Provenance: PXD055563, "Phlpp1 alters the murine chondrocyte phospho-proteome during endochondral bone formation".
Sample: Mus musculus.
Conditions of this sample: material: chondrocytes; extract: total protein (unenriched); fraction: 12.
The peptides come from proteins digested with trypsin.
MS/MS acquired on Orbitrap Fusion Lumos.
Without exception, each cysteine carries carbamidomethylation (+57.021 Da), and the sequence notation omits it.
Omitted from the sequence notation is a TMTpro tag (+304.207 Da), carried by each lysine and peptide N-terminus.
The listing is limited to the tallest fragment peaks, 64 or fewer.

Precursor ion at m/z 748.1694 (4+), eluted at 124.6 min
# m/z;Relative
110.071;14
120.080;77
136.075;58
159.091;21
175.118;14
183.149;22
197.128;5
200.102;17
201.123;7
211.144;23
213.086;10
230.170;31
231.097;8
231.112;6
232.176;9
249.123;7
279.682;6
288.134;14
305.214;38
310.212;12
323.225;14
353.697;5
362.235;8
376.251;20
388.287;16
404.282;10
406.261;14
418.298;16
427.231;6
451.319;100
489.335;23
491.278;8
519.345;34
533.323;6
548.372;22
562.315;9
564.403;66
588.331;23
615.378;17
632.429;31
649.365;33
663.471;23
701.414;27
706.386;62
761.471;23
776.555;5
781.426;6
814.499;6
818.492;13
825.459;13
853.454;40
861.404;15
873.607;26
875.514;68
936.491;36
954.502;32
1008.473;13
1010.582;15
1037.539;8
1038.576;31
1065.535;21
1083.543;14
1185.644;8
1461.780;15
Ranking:
* TLLEGGYFTGNGDSSTVLPLVLK, 90%
Molecular formula: C124[13C]14H223N27[15N]4O41 | Precursor error: -6.1 ppm | Cleavages seen: 13 of 22 | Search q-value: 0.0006 | Protein: DNA mismatch repair protein Msh6 (Msh6, P54276) | Location: 635-657 | Observed mass: 2988.648 Da | Order not shown by the fragments: T9-L18
Annotated peaks:
y1 451.319
y2 564.403
y3 663.471
y4 776.555
y5 873.607
b1 406.261
b2 519.345
b3 632.429
b4 761.471
b5 818.492
b6 875.514
b7 1038.576
b8 1185.644
a7 1010.582
internal LP-28 183.149
internal TV 201.123
internal LP 211.144
internal FT-18 231.112
internal FT 249.123
internal VLP 310.212
Imm-F 120.080
Imm-Y 136.075
cleaved tag 305.214